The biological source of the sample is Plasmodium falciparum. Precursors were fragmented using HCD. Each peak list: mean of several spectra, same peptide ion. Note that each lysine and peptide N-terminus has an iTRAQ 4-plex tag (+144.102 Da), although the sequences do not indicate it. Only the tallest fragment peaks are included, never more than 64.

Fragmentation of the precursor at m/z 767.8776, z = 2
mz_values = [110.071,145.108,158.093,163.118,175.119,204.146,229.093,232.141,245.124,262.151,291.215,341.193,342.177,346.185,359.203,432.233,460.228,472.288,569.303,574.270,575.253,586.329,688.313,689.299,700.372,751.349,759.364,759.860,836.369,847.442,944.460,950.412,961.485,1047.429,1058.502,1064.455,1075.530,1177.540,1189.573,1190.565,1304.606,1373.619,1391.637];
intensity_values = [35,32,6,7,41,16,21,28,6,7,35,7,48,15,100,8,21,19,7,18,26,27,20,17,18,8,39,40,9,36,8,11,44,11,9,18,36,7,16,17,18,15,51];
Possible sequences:
* SNNNNFNNIPSR, confident, 99%
Elemental formula: C60[13C]3H99N22[15N]O22 | Calculated monoisotopic mass: 1533.7406 Da | Matched intensity: 72% | Bond coverage: 11 of 11 | Residues whose order the peaks leave open: none
Assignments:
  175.119 y1
  262.151 y2
  359.203 y3
  472.288 y4
  586.329 y5
  700.372 y6
  847.442 y7
  961.485 y8
  1075.530 y9
  1189.573 y10
  232.141 b1
  346.185 b2
  460.228 b3
  574.270 b4
  688.313 b5
  158.093 y1-NH3
  245.124 y2-NH3
  341.193 y3-H2O
  342.177 y3-NH3
  569.303 y5-NH3
  944.460 y8-NH3
  1058.502 y9-NH3
  204.146 a1
  432.233 a3
  759.364 p-NH3²⁺
  229.093 int. NN
  145.108 whole tag
  759.860 p-NH3²⁺ iso1
  1190.565 y10 iso1